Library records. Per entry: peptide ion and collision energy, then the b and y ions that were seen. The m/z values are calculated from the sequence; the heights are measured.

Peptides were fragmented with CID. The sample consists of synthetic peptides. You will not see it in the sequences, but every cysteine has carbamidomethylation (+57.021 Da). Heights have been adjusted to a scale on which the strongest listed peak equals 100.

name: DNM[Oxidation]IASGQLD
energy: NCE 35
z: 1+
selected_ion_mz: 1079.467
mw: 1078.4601
masses: [377.113, 490.197, 519.241, 561.234, 590.278, 648.266, 703.362, 705.287, 833.346, 850.398, 946.430, 964.440]
heights: [3, 3, 9, 11, 14, 6, 5, 5, 40, 5, 100, 2]
assignment: ["b3", "b4", "y5", "b5", "y6", "b6", "y7", "b7", "b8", "y8", "b9", "y9"]

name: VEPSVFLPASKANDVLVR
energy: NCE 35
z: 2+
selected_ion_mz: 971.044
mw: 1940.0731
masses: [413.203, 486.340, 501.291, 512.271, 585.336, 641.878, 659.340, 715.410, 764.946, 772.424, 777.912, 786.447, 856.988, 914.542, 921.510, 940.514, 1001.574, 1072.611, 1155.641, 1169.664, 1226.678, 1282.748, 1429.816, 1455.748, 1615.917]
heights: [2, 12, 1, 2, 5, 2, 4, 6, 3, 9, 1, 8, 88, 5, 4, 2, 5, 3, 3, 100, 1, 15, 15, 7, 2]
assignment: ["b4", "y4", "y9^2", "b5", "y11^2", "y12^2", "b6", "y6", "y14^2", "b7", "b15^2", "y7", "y16^2", "y8", "y17^2", "b9", "y9", "y10", "b11", "y11", "b12", "y12", "y13", "b14", "y15"]

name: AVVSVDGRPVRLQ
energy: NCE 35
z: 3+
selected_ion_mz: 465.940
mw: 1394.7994
masses: [171.113, 270.181, 392.719, 413.256, 470.770, 520.304, 563.820, 612.383, 613.354, 625.372]
heights: [5, 2, 2, 5, 1, 4, 17, 5, 100, 2]
assignment: ["b2", "b3", "b8^2", "y7^2", "y8^2", "y9^2", "y10^2", "y5", "y11^2", "b12^2"]

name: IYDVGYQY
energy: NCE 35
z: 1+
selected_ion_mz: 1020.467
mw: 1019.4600
masses: [310.140, 392.182, 473.203, 491.250, 530.225, 548.271, 629.293, 711.335, 744.320, 839.393, 907.383]
heights: [3, 10, 7, 6, 9, 13, 19, 60, 16, 100, 2]
assignment: ["y2", "b3", "y3", "b4", "y4", "b5", "y5", "b6", "y6", "b7", "y7"]

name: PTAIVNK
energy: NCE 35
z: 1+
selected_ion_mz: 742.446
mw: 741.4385
masses: [261.156, 270.145, 360.224, 383.229, 473.308, 482.297, 544.345, 596.340, 645.393]
heights: [21, 31, 54, 100, 22, 94, 28, 46, 10]
assignment: ["y2", "b3", "y3", "b4", "y4", "b5", "y5", "b6", "y6"]

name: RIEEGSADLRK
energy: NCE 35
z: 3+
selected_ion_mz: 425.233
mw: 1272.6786
masses: [147.113, 208.653, 264.642, 266.166, 270.192, 293.153, 301.685, 303.214, 336.669, 345.201, 372.188, 373.711, 399.235, 416.298, 429.701, 438.233, 502.754, 528.278, 531.325, 559.296, 564.294, 585.299, 602.362, 672.331, 689.394, 743.368, 746.416, 858.395]
heights: [6, 37, 3, 19, 17, 6, 45, 14, 11, 25, 1, 55, 44, 58, 5, 12, 2, 61, 100, 5, 29, 59, 46, 42, 10, 8, 6, 21]
assignment: ["y1", "y3^2", "b4^2", "y4^2", "b2", "b5^2", "y5^2", "y2", "b6^2", "y6^2", "b7^2", "y7^2", "b3", "y3", "b8^2", "y8^2", "y9^2", "b4", "y4", "y10^2", "b10^2", "b5", "y5", "b6", "y6", "b7", "y7", "b8"]

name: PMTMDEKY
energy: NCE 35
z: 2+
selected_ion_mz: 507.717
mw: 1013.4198
masses: [182.081, 229.101, 310.176, 330.148, 393.671, 417.180, 439.219, 459.191, 461.189, 554.246, 576.216, 685.286, 705.258, 786.334, 833.353, 917.374]
heights: [15, 28, 11, 14, 1, 13, 54, 2, 16, 11, 71, 15, 17, 100, 27, 15]
assignment: ["y1", "b2", "y2", "b3", "y6^2", "b7^2", "y3", "y7^2", "b4", "y4", "b5", "y5", "b6", "y6", "b7", "y7"]

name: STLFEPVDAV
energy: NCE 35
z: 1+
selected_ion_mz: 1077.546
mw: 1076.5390
masses: [449.239, 500.271, 578.282, 629.314, 675.335, 774.403, 776.383, 889.430, 960.467]
heights: [1, 100, 12, 14, 4, 27, 13, 48, 100]
assignment: ["b4", "y5", "b5", "y6", "b6", "b7", "y7", "b8", "b9"]

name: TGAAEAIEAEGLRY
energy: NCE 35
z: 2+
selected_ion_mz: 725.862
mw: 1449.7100
masses: [338.182, 430.193, 451.266, 501.230, 508.288, 614.314, 635.325, 637.330, 708.367, 743.357, 814.394, 837.410, 943.437, 950.494, 1000.458, 1021.531, 1113.542, 1150.574, 1221.611]
heights: [8, 3, 2, 4, 13, 8, 100, 10, 9, 4, 5, 16, 10, 10, 3, 8, 9, 3, 2]
assignment: ["y2", "b5", "y3", "b6", "y4", "b7", "b13^2", "y5", "y6", "b8", "b9", "y7", "b10", "y8", "b11", "y9", "b12", "y10", "y11"]

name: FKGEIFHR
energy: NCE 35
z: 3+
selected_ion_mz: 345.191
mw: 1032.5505
masses: [156.593, 175.119, 230.127, 231.621, 276.171, 286.669, 288.163, 312.178, 333.192, 361.697, 379.701, 430.227, 443.748, 459.246, 462.235, 572.330, 575.319, 722.387, 758.394]
heights: [6, 9, 17, 8, 11, 26, 3, 40, 13, 5, 100, 3, 41, 38, 11, 10, 13, 1, 2]
assignment: ["y2^2", "y1", "y3^2", "b4^2", "b2", "y4^2", "b5^2", "y2", "b3", "b6^2", "y6^2", "b7^2", "y7^2", "y3", "b4", "y4", "b5", "b6", "y6"]

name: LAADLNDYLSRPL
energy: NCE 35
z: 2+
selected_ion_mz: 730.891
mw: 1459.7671
masses: [229.155, 256.166, 371.193, 385.256, 472.288, 484.277, 489.256, 545.798, 585.372, 598.320, 603.312, 616.817, 638.830, 665.344, 674.349, 713.346, 748.435, 863.462, 876.410, 977.505, 989.494, 1076.526, 1090.589, 1205.616, 1232.627, 1276.653]
heights: [25, 1, 7, 17, 43, 8, 3, 1, 23, 6, 2, 28, 8, 5, 3, 12, 16, 15, 9, 35, 17, 8, 11, 9, 100, 8]
assignment: ["y2", "b3", "b4", "y3", "y4", "b5", "y8^2", "y9^2", "y5", "b6", "y10^2", "b11^2", "y11^2", "b12^2", "y12^2", "b7", "y6", "y7", "b8", "y8", "b9", "b10", "y9", "y10", "b11", "y11"]